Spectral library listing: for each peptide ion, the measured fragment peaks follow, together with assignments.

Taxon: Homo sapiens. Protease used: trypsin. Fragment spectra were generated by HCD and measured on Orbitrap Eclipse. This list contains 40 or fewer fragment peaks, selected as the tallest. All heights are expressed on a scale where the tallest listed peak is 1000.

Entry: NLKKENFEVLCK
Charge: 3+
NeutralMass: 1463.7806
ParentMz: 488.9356
mz: [120.080,129.102,130.086,136.075,143.118,147.112,175.118,183.113,200.140,204.066,210.026,243.134,246.180,250.122,252.036,269.063,363.210,418.999,454.114,454.247,462.277,470.262,471.257,472.126,474.270,483.263,483.926,484.249,555.291,575.319,583.323,591.314,610.836,619.339,648.299,675.890,676.378,680.879,738.393,981.473]
intensity: [405,1000,303,210,217,518,191,214,653,179,164,143,178,546,243,227,275,222,430,241,373,202,245,605,200,496,280,178,193,228,197,337,159,662,382,178,184,145,146,163]
ion: ["imm. F","y1-18","y1-17",null,null,"y1",null,null,"a2",null,null,null,null,"y2",null,null,"y3",null,null,null,"y4",null,null,null,null,"parent-17^3",null,null,"y9^2",null,null,"y5","y10-17^2","y10^2",null,"y11^2",null,null,"y6","y8"]
Probability correct: 99%

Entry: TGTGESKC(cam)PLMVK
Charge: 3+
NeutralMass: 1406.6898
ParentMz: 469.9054
mz: [129.101,130.085,131.080,136.075,147.112,159.076,175.118,178.053,181.545,185.092,210.025,211.145,227.101,246.182,258.944,282.155,334.941,412.225,421.130,422.126,461.766,463.898,464.231,529.313,563.297,574.797,587.359,604.299,625.322,625.813,644.830,653.824,668.386,731.379,739.422,747.387,766.427,784.422,810.449,962.507]
intensity: [623,243,228,133,388,355,228,249,181,237,410,147,162,150,156,154,137,161,1000,824,126,159,193,601,323,366,387,144,402,279,120,312,149,120,200,185,183,122,190,127]
ion: ["y1-18","y1-17","a2",null,"y1","b2",null,null,null,null,null,null,null,"y2",null,null,null,null,null,null,null,"parent-18^3","parent-17^3",null,null,"y10^2","y5",null,"y11^2",null,"y12-18^2","y12^2",null,null,null,"y6",null,null,null,"y8"]
Probability correct: 99%